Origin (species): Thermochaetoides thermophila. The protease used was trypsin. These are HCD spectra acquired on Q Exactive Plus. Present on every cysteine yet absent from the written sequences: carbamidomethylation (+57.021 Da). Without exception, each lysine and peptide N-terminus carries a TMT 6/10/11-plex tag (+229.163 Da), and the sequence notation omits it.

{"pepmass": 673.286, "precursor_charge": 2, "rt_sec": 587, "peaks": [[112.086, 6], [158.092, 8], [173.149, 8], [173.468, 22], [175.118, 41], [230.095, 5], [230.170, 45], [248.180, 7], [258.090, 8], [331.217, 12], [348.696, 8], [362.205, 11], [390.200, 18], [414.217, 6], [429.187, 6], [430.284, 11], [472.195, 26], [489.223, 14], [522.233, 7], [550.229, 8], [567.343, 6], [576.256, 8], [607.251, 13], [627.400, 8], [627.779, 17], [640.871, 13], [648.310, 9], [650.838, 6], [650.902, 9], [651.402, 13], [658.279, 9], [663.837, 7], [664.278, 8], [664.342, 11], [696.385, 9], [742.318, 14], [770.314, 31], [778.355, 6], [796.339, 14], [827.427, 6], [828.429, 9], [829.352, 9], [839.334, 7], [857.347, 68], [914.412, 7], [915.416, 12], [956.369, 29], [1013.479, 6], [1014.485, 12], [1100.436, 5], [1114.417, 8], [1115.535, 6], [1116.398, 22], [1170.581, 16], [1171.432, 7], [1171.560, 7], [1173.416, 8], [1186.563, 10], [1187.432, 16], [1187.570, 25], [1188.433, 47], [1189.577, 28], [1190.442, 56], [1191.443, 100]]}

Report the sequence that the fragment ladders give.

With m/z 673.286 and charge 2+, the precursor has a neutral mass of 1344.557 Da.

y series (read from the C-terminus; start 19.018, water plus a proton):
y1 175.118: +156.100 = R
y 489.223: +314.105 = a gap that this step does not resolve
y 576.256: +87.033 = S
y 796.339: +220.083 = perhaps G + Y (order unknown)
y 956.369: +160.030 = C(+57.02)
The last y ion falls 389.20 short of MH+, which corresponds to C(+57.02) with the terminal +229.16

The b ions, taken from the N-terminus, build up from a proton (1.007):
b1 390.200: +389.193 = C(+57.02) with the terminal +229.16
b2 550.229: +160.029 = C(+57.02)
b3 607.251: +57.022 = G
b4 770.314: +163.063 = Y
b5 857.347: +87.033 = S

Partial sequence: CCGYS{314.105}R.

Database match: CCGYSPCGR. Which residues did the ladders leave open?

- PC[Carbamidomethyl]G: calculated 314.105, observed 314.105
Calculated mass 1344.558 Da; observed 1344.557 Da.

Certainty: high
Ions assigned:
112.086 immonium R-NH3
158.092 y1-NH3
175.118 y1
230.170 tag ion
362.205 a1
390.200 b1
472.195 y4-NH3
489.223 y4
522.233 a2
550.229 b2
576.256 y5
607.251 b3
664.278 parent-H2O++
742.318 a4
770.314 b4
796.339 y7
829.352 a5
839.334 b5-H2O
857.347 b5
956.369 y8
Likely interfering peptide: TVHEMVQDR/2 at m/z 672.35, with b2 430.284, b3 567.343, y5 648.310, b4 696.385, b5 827.427, y7 914.412, y8 1013.479